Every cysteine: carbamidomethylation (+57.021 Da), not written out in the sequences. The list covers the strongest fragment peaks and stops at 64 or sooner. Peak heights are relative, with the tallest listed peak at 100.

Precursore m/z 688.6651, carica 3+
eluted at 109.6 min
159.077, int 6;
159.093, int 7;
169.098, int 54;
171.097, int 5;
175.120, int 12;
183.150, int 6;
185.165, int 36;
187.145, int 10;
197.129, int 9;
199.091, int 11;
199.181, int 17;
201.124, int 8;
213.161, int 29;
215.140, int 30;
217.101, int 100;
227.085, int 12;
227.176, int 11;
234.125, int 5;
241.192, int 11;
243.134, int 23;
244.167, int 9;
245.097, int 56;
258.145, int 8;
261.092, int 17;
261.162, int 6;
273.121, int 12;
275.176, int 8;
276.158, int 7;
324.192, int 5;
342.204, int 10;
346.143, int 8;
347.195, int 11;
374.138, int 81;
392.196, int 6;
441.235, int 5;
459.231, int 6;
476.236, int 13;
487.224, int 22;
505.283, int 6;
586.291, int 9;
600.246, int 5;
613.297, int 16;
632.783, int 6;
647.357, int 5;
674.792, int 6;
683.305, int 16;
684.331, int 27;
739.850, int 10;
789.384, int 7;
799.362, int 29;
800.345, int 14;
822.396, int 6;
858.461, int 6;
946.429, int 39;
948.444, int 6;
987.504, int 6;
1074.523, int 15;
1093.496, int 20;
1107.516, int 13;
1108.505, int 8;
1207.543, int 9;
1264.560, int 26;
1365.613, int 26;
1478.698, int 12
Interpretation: (ac)-AMEIVLTGNFFDAHEAEK (80%)
Precursor neutral mass: 2062.973 Da
Identified fragments:
m/z 159.077: int TG
m/z 185.165: int IV-CO
m/z 187.145: int LT-CO
m/z 197.129: int LT-H2O
m/z 213.161: int IV
m/z 215.140: int LT
m/z 217.101: a2
m/z 227.085: b2-H2O
m/z 243.134: int EI
m/z 245.097: b2
m/z 258.145: y2-H2O
m/z 261.092: int ME
m/z 273.121: int TGN
m/z 276.158: y2
m/z 324.192: int EIV-H2O
m/z 342.204: int EIV
m/z 346.143: a3
m/z 347.195: y3
m/z 374.138: b3
m/z 459.231: a4
m/z 476.236: y4
m/z 487.224: b4
m/z 586.291: b5
m/z 613.297: y5
m/z 632.783: y11++
m/z 674.792: y12-NH3++
m/z 683.305: y12++
m/z 684.331: y6
m/z 739.850: y13++
m/z 789.384: y14++
m/z 799.362: y7
m/z 946.429: y8
m/z 1093.496: y9
m/z 1207.543: y10
m/z 1264.560: y11
m/z 1365.613: y12
m/z 1478.698: y13

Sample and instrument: Sampled organism(s): Bombyx mori. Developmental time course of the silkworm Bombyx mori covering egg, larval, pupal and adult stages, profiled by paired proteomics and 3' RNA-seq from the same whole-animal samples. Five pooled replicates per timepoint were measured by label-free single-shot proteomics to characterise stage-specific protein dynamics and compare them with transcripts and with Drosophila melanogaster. The protease here was trypsin. Peptides were fragmented with HCD and the spectra were recorded on Orbitrap Exploris 480.